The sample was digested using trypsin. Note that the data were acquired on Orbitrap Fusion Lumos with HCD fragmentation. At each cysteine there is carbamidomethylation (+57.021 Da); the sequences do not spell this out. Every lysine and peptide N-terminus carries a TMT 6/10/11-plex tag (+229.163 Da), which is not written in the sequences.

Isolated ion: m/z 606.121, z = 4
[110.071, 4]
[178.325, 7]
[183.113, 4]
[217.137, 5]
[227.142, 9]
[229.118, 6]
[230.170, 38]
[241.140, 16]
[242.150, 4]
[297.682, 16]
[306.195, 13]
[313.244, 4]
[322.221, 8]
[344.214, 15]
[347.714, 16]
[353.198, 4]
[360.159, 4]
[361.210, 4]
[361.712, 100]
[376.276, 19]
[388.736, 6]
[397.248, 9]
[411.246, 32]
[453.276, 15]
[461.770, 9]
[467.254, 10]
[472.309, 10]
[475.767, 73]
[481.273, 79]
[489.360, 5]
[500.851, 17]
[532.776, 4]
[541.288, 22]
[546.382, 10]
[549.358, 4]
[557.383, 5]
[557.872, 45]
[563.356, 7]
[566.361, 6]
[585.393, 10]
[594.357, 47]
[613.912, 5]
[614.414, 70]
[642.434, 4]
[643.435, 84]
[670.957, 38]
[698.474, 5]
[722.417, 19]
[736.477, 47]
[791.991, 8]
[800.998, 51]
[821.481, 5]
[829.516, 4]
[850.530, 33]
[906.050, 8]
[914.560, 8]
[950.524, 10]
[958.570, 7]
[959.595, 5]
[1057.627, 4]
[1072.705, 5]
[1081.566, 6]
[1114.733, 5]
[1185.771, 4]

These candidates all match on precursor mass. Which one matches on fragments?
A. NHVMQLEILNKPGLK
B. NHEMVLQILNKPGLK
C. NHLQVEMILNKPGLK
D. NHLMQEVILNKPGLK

Best fit: C
The matched b and y ions number 15 for A, 15 for B, 27 for C and 19 for D.

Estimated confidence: 99%
Peak labels: b4^2+ at 361.712 | y4 at 643.435 | b2 at 481.273 | b6^2+ at 475.767 | y7^2+ at 614.414 | y10^2+ at 800.998 | y9^2+ at 736.477 | b3 at 594.357 | y6^2+ at 557.872 | whole tag at 230.170 | y8^2+ at 670.957 | y11^2+ at 850.530 | b5^2+ at 411.246 | b7^2+ at 541.288 | b4 at 722.417 | y1 at 376.276 | y5^2+ at 500.851 | b2^2+ at 241.140 | b3^2+ at 297.682 | b1 at 344.214 | a2 at 453.276 | b6 at 950.524 | int(NK) at 472.309 | int(LNK) at 585.393 | y3 at 546.382 | b6-17^2+ at 467.254 | y10-18^2+ at 791.991 | y4^2+ at 322.221 | y12-17^2+ at 906.050 | y12^2+ at 914.560 | b7 at 1081.566 | a3 at 566.361 | int(VE) at 229.118 | y6 at 1114.733 | b5 at 821.481 | int(ILNK) at 698.474 | y2 at 489.360 | int(LQ) at 242.150 | int(VEM) at 360.159 | imm. H at 110.071 | b7-17^2+ at 532.776 | b4-17^2+ at 353.198 | y6-17^2+ at 549.358